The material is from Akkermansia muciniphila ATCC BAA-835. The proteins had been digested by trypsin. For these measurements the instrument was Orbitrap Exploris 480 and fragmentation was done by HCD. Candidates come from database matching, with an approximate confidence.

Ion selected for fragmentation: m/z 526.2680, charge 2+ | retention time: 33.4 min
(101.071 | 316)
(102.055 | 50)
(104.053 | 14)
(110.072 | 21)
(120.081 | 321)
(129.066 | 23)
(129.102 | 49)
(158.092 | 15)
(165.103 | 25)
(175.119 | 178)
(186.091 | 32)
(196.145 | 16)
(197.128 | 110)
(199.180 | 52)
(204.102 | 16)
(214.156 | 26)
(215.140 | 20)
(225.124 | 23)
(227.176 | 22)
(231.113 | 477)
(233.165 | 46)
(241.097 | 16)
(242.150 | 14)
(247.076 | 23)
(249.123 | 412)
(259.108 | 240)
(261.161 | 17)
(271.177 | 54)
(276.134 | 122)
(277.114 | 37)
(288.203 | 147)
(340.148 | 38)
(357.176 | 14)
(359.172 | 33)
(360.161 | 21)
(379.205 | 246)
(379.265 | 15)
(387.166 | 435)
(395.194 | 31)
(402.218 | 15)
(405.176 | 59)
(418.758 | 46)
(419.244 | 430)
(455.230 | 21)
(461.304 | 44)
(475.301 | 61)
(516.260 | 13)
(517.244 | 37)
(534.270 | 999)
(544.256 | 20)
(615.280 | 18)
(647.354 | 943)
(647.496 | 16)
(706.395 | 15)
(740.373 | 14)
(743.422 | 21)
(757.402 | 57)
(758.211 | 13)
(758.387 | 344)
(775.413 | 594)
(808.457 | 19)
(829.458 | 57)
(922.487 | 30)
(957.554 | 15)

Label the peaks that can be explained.
101.071 Imm-Q | 102.055 a1 | 104.053 Imm-M | 120.081 Imm-F | 158.092 y1-NH3 | 175.119 y1 | 214.156 int. QI-CO | 242.150 int. QI | 247.076 int. DM | 249.123 a2 | 259.108 b2-H2O | 271.177 y2-NH3 | 276.134 int. FQ | 288.203 y2 | 357.176 int. QID | 360.161 int. IDM | 379.205 y6-H2O++ | 387.166 b3-H2O | 402.218 y3-NH3 | 405.176 b3 | 419.244 y3 | 516.260 y4-H2O | 517.244 y4-NH3 | 534.270 y4 | 615.280 b5-H2O | 647.354 y5 | 757.402 y6-H2O | 758.387 y6-NH3 | 775.413 y6 | 922.487 y7

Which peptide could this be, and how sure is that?
#1 EFQIDMLR (99%)

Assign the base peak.
Identity of m/z 534.270: y4 - the last 4 residues (DMLR), charge 1+.

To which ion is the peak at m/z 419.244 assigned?
m/z 419.244 is identified as y3, representing the last 3 residues (MLR), charge 1+.